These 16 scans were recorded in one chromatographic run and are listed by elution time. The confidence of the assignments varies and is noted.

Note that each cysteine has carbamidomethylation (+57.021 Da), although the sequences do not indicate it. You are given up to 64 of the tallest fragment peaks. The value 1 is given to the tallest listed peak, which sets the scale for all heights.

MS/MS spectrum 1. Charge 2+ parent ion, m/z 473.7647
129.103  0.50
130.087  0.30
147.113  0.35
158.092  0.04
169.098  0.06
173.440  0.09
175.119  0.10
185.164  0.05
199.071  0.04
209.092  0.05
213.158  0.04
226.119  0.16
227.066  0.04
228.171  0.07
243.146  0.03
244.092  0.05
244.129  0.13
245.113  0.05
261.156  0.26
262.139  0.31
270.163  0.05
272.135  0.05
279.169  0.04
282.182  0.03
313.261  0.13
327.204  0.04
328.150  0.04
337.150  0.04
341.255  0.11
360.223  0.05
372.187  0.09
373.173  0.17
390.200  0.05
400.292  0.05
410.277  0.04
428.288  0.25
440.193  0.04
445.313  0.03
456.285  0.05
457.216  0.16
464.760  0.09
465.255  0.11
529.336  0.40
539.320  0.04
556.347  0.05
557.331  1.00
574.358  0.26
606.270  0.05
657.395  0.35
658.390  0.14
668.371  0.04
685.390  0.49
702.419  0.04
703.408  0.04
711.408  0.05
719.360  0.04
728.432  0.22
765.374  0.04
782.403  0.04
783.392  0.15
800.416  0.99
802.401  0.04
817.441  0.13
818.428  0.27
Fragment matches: 129.103 y1-H2O, 130.087 y1-NH3, 147.113 y1, 228.171 b2, 244.092 int(QD), 244.129 y2-H2O, 245.113 y2-NH3, 262.139 y2, 270.163 b5-H2O^2, 279.169 b5^2, 313.261 a3, 341.255 b3, 372.187 y3-H2O, 373.173 y3-NH3, 390.200 y3, 400.292 a4, 410.277 b4-H2O, 428.288 b4, 464.760 p-H2O^2, 465.255 p-NH3^2, 529.336 a5, 539.320 b5-H2O, 557.331 b5, 606.270 y5, 657.395 a6, 685.390 b6, 719.360 y6, 782.403 b7-H2O, 783.392 b7-NH3, 800.416 b7
Call: GK(me3)ISEQDK - 90%

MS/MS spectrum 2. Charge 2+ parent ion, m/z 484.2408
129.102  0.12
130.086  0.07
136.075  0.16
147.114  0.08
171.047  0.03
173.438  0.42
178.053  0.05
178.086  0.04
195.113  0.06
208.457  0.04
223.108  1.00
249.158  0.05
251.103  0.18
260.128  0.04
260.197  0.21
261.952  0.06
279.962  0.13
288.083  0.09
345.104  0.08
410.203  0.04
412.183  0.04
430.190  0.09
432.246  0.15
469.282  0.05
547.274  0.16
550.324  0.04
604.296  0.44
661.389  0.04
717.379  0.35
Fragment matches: 129.102 y1-H2O, 130.086 y1-NH3, 136.075 imm Y, 147.114 y1, 223.108 a2, 251.103 b2, 260.197 y2, 288.083 int(N(deam)GD), 345.104 int(GN(deam)GD), 432.246 y4, 547.274 y5, 604.296 y6, 717.379 y7
Call: SYLGN(deam)GDLK - 99%

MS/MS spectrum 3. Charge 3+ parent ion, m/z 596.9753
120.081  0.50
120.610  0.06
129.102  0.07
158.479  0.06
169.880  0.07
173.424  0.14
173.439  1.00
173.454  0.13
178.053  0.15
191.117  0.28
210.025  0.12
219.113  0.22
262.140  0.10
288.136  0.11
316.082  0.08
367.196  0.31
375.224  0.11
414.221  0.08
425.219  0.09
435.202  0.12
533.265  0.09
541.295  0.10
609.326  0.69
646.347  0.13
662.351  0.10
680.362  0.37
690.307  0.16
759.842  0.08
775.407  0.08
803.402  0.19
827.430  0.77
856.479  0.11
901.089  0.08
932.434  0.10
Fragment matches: 129.102 y1-H2O, 533.265 y5, 541.295 y10-NH3^2, 646.347 y6, 690.307 b6, 803.402 b7, 856.479 y8, 932.434 b8
Call: ERETSSIEPLISDSPK selected as M+1 - 85%

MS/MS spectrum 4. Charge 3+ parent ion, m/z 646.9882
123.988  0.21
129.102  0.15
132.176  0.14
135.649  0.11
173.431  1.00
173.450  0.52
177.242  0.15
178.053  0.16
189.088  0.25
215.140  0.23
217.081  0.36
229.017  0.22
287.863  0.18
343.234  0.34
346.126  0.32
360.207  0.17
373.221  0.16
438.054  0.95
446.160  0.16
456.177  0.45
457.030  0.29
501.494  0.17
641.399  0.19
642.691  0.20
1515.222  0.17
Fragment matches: 129.102 y1-H2O, 189.088 a2, 217.081 b2, 343.234 y3, 346.126 b3, 641.399 y6
Call: SEEVPNEDPTAQAQVPVK selected as M+1 - 60%

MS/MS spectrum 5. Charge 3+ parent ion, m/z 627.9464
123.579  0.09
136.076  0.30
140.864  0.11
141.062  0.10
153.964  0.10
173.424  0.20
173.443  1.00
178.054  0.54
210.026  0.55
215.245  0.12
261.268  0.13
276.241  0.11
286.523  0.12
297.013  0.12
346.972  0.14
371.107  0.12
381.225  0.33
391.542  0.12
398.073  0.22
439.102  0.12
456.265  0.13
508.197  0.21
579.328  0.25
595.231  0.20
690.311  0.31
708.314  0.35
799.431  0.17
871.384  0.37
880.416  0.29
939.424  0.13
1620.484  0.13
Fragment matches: 136.076 imm Y, 381.225 y3, 508.197 b4, 579.328 y5, 595.231 b5, 690.311 b6-H2O, 708.314 b6, 871.384 b7, 880.416 y8
Call: CVHQ(-nh3)SLYMGDEPTPHK - 40%

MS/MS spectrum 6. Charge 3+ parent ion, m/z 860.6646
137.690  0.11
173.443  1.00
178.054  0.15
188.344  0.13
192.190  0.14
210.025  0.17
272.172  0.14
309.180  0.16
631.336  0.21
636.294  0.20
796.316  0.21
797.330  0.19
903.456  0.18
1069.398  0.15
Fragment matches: 272.172 y2, 636.294 y5, 796.316 y6, 1069.398 y9
Call: VCGPSSSFGEEDEEDSACGFCPR selected as M+1 - 60%

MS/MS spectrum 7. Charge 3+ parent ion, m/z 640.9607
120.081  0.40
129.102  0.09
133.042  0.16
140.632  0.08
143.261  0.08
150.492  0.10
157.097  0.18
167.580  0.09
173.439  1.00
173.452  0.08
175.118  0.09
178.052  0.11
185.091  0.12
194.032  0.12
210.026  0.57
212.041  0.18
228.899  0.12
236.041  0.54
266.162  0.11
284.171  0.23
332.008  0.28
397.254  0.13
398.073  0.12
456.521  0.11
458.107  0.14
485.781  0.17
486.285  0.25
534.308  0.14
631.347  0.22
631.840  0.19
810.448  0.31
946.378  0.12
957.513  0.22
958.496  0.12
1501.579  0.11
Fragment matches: 120.081 imm F, 129.102 y1-H2O, 133.042 imm C(cam), 157.097 a2, 185.091 b2, 266.162 y2-H2O, 284.171 y2, 397.254 y3, 810.448 y7, 957.513 y8
Call: SPLECSECFGDQLLHK selected as M+1 - 90%

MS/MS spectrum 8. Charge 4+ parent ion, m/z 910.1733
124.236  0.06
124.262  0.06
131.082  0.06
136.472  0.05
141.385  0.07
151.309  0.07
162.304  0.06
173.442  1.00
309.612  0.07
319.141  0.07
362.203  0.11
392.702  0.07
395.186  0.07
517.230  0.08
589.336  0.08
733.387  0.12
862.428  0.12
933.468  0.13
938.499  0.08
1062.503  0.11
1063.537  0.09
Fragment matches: 131.082 a2, 362.203 y3, 517.230 b5, 589.336 y5, 733.387 y7, 862.428 y8, 933.468 y9, 1062.503 y10
Call: SAQETPESSLAGSPDTESPVLVNDYEAESGNISQK selected as M+1 - 60%

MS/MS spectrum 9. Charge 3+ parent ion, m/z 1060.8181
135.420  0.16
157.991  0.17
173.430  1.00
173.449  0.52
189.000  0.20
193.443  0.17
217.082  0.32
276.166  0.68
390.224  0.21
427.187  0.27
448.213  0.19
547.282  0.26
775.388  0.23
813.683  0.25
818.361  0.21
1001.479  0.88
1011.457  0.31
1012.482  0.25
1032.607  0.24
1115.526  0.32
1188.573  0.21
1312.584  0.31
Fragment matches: 217.082 b2, 276.166 y2, 427.187 b4-H2O, 448.213 y4, 547.282 y5, 775.388 y7, 818.361 b7, 1001.479 y9, 1011.457 y19^2, 1115.526 y10
Call: SELDLMEVQNPVTHDDGNANPEEVVGDTR - 90%

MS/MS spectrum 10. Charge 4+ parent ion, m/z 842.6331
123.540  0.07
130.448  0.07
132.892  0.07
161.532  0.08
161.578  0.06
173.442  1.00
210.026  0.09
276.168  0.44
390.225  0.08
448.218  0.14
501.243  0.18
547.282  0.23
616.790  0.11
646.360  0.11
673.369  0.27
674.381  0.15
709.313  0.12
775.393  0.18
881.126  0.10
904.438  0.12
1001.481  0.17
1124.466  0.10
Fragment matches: 276.168 y2, 448.218 y4, 501.243 y9^2, 547.282 y5, 646.360 y6, 775.393 y7, 904.438 y8, 1001.481 y9
Call: N(deam)ASELDLMEVQNPVTHDDGNANPEEVVGDTR selected as M+1 - 25%; alternatively NASELDLMEVQNPVTHDDGN(deam)ANPEEVVGDTR selected as M+1 - 10%; alternatively NASELDLMEVQN(deam)PVTHDDGNANPEEVVGDTR selected as M+1 - 10%; alternatively NASELDLMEVQNPVTHDDGNAN(deam)PEEVVGDTR selected as M+1 - 10%

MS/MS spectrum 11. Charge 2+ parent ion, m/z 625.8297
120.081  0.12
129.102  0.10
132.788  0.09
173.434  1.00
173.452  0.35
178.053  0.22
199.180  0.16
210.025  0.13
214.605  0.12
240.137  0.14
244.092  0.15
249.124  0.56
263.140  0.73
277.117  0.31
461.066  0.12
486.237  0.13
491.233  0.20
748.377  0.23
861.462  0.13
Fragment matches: 120.081 imm F, 249.124 a2, 263.140 y2, 277.117 b2, 486.237 int(EKPM), 491.233 y4, 748.377 y6, 861.462 y7
Call: EFLIEKPMPF - 99%

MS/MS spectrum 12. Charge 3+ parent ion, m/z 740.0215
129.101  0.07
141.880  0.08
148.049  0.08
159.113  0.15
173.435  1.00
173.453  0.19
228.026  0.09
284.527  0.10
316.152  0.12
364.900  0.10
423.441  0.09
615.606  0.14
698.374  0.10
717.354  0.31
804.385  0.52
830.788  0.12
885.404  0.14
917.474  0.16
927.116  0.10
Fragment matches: 159.113 a2, 316.152 b3, 717.354 y6, 804.385 y7, 917.474 y8
Call: SVETPMENWNLLSGEQ(deam)QVR - 30%; alternatively SVETPMENWNLLSGEQQ(deam)VR - 30%
The site of the modification is ambiguous.

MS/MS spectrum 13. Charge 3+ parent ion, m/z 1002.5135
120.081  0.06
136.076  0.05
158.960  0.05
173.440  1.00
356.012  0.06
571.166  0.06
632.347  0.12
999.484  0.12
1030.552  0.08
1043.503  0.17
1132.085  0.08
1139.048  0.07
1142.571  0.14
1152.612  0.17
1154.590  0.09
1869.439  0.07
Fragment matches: 120.081 imm F, 136.076 imm Y, 632.347 y6, 1043.503 b8, 1142.571 b9, 1152.612 y10
Call: LRLEQCQDVPSPAGTSLPLYFPSLGMK selected as M+1 - 60%

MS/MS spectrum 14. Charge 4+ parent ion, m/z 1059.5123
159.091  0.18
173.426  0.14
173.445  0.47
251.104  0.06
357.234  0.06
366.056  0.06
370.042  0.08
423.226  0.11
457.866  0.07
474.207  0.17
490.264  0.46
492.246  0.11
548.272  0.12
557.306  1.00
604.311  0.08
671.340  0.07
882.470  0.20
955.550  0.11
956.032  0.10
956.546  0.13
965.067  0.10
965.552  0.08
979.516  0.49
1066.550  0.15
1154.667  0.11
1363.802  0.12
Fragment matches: 159.091 imm W, 251.104 b2, 423.226 int(PPID), 490.264 y9^2, 492.246 b4, 557.306 y5, 882.470 y8, 979.516 y9, 1066.550 y10
Call: YSLQPWQSTPFEQVSVTPDHDPAAAAASWSPPIDPPTSR selected as M+1 - 60%

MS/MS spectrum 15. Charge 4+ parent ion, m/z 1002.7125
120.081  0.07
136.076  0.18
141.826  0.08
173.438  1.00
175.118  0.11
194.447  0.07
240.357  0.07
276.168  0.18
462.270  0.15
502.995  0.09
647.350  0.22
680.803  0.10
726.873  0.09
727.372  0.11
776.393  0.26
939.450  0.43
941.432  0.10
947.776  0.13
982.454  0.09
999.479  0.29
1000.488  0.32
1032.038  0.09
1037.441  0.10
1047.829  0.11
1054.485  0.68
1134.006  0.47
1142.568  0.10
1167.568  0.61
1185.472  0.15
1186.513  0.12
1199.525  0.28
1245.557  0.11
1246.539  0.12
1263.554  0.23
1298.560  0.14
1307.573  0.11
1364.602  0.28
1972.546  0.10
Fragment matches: 136.076 imm Y, 175.118 y1, 276.168 y2, 462.270 y4, 647.350 y6, 776.393 y7, 939.450 y8, 982.454 b18^2, 1037.441 y9-NH3, 1054.485 y9, 1134.006 b21^2, 1167.568 y10, 1185.472 b11, 1199.525 b22^2, 1263.554 b23^2, 1298.560 b12
Call: DSTTDHLNDADLSSIIHQTSDMQSNLLDYENASVTR selected as M+1 - 90%

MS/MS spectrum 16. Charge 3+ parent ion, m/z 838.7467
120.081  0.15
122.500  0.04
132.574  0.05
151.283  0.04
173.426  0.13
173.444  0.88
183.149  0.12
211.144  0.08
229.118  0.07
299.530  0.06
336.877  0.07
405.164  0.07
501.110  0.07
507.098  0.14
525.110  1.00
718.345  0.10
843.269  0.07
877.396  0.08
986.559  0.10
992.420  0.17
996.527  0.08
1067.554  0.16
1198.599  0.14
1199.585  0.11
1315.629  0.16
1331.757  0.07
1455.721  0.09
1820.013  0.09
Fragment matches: 120.081 imm F, 877.396 y8, 992.420 y9, 996.527 b9, 1067.554 b10, 1198.599 b11, 1315.629 y12
Call: VHIPDLSSFAMPLLDGDVENSEK selected as M+1 - 60%

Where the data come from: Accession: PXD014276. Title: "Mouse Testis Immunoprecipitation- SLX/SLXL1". Source organism: Mus musculus. Recorded for this sample: material: testis lysate; treatment: SLX/SLXL1 antibody immunoprecipitation. Protease used: trypsin. Fragmentation: HCD.